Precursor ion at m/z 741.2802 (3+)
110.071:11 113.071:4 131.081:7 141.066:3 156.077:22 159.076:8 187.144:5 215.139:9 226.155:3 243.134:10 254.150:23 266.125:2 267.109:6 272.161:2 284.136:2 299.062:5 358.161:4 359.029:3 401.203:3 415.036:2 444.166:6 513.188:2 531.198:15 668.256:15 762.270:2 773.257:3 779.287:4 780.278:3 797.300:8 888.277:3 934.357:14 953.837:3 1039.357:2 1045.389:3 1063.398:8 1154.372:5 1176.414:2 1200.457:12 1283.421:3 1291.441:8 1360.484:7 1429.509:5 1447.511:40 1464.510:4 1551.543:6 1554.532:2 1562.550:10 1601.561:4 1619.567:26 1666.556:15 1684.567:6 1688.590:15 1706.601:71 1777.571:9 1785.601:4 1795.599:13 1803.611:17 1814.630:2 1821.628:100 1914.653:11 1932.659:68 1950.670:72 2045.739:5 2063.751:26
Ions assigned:
ion	m/z
y1 +H	156.08
y2 +Q	284.14
y3 +C[+57.0215]	444.17
y4 +S	531.20
y5 +H	668.26
y6 +E	797.30
y7 +H	934.36
y8 +E	1063.40
y9 +H	1200.46
y10 +C[+57.0215]	1360.48
y11 +S	1447.51
y12 +D	1562.55
y13 +G	1619.57
y14 +S	1706.60
y15 +D	1821.63
y16 +E	1950.67
y17 +L	2063.75
b2 +GT	159.08
b3 +L	272.16
b4 +E	401.20
y2-H2O	266.13
y2-NH3	267.11
y4-H2O	513.19
y6-H2O	779.29
y6-NH3	780.28
y8-H2O	1045.39
y11-H2O	1429.51
y12-NH3++	773.26
y13-H2O	1601.56
y14-H2O	1688.59
y15-H2O	1803.61
y16-H2O	1932.66
y17-H2O	2045.74
b2-H2O	141.07
b3-H2O	254.15
a2	131.08
TL-CO internal	187.14
TL internal	215.14
LE internal	243.13
LED internal	358.16
imm H	110.07
Best hit: GTLEDSGDSC[+57.0215]HEHEHSC[+57.0215]QH
Est. probability: 0.99
Theoretical neutral mass: 2220.8185 Da
Precursor mass error: +0.1 ppm
Matched intensity: 85%
Cleavages seen: 17 of 18
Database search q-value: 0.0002
Measured neutral mass: 2220.819 Da
Termini: one end was not made by the enzyme
Residues whose order the peaks leave open: G1-T2

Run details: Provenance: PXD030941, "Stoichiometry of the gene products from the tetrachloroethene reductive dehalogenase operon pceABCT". Digestion: trypsin. Acquired on Orbitrap Exploris 480.